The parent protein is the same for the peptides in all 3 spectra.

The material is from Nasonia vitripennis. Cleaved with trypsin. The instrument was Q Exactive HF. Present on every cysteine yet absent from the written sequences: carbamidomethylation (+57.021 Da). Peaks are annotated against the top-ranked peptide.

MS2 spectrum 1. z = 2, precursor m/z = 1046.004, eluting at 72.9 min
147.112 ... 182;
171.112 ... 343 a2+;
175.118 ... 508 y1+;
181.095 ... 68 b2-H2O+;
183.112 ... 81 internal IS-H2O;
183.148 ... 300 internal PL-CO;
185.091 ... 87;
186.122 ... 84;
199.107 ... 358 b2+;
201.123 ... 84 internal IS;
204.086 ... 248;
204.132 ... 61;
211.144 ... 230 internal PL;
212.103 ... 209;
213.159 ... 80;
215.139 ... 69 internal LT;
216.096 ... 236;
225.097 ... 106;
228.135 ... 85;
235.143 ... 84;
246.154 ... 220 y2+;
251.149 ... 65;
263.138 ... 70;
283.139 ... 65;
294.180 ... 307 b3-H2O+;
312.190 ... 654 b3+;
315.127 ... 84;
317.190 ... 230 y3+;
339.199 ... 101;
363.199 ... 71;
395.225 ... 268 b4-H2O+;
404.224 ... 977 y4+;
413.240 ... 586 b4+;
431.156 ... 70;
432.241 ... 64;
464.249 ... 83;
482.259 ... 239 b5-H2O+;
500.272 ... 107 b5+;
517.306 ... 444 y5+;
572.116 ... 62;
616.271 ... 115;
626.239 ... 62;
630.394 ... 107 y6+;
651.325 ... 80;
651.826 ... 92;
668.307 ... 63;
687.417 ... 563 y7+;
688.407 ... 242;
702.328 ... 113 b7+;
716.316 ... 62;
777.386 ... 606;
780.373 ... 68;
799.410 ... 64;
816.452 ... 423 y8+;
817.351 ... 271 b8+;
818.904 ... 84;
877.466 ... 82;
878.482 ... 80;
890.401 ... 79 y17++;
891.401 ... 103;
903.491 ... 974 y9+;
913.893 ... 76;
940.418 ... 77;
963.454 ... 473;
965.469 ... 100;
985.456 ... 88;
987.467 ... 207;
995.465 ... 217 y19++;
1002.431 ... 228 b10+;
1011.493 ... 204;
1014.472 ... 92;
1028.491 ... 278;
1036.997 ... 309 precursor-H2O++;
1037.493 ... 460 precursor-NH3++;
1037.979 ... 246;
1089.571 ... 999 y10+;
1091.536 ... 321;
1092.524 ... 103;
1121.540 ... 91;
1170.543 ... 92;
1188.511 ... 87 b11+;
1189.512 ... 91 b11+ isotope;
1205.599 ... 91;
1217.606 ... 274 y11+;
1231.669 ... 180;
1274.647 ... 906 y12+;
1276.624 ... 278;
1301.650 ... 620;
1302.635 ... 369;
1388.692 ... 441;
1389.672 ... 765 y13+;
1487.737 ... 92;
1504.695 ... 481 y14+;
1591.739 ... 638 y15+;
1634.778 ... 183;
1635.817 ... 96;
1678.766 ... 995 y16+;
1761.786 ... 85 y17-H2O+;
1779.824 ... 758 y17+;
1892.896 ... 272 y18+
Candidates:
  TPLTSSDDGQWSEGLISAAR (firm)

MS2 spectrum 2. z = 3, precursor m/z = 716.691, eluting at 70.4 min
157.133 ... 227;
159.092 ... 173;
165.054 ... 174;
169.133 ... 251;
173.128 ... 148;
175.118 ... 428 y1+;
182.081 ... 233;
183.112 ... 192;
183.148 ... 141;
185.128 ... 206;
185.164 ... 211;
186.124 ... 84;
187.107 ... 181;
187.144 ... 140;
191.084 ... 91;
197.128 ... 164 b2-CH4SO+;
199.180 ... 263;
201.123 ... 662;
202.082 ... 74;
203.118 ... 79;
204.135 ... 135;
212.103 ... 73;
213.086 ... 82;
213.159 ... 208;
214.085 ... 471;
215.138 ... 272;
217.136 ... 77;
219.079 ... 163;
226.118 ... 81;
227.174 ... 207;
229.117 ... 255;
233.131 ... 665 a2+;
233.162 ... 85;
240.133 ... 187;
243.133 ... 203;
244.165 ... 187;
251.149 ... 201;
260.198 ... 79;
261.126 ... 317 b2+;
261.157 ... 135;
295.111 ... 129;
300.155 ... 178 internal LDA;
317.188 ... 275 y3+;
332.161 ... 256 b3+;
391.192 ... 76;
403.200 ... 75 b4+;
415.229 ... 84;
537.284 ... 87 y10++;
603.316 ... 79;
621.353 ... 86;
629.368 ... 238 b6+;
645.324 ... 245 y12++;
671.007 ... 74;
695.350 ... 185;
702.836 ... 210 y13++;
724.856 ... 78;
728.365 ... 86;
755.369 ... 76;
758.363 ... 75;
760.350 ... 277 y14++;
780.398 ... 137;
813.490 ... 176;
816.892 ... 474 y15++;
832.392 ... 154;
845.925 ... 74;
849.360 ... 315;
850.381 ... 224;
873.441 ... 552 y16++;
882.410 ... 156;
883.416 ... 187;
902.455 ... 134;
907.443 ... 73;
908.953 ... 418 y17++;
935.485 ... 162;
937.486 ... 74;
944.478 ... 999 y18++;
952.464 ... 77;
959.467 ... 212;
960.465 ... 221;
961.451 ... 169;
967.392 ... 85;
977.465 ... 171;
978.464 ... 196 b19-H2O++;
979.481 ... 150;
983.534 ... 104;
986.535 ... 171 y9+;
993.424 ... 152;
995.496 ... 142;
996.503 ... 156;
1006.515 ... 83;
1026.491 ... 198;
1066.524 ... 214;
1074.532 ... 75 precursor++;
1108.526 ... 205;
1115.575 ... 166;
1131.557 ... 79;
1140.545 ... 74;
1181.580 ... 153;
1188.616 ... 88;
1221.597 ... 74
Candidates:
  M[Oxidation]IAALLDDESSGDRLLDAAR (firm)

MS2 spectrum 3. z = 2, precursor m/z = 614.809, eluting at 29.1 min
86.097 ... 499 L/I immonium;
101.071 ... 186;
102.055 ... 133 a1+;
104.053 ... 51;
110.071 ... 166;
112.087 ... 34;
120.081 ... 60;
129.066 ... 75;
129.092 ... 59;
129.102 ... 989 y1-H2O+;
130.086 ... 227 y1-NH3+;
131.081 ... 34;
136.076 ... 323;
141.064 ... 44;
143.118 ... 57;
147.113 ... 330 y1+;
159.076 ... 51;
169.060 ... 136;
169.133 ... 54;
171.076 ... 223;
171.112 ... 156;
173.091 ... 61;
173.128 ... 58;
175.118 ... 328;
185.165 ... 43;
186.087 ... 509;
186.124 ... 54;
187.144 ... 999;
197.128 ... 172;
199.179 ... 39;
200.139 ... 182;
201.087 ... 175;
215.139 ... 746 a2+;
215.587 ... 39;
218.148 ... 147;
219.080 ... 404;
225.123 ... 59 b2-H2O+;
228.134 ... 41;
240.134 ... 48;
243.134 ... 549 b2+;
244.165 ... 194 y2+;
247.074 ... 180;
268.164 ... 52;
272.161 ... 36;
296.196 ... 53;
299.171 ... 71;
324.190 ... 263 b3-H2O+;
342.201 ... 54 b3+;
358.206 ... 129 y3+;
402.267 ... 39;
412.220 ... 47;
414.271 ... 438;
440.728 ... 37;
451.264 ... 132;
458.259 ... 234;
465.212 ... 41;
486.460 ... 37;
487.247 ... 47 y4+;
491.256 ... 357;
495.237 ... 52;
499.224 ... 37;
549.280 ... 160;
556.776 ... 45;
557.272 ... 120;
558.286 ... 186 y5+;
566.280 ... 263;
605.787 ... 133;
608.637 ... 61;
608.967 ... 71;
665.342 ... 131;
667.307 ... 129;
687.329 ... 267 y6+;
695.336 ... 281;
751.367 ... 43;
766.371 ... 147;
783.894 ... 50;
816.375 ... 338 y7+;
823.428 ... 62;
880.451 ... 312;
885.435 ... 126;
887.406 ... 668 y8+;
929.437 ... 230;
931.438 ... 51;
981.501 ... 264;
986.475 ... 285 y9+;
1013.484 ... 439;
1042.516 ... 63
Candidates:
  ELVAEEAENPK (firm)
Further peaks fit a co-eluting peptide: DMTGKEDLYR, 2+, precursor 614.29. Ions: y1+ 175.12, b2+ 247.07, y3+ 451.26, y5+ 695.34, y6+ 823.43, y7+ 880.45, y8+ 981.50

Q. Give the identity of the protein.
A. Talin-1 (A0A7M7H5R8).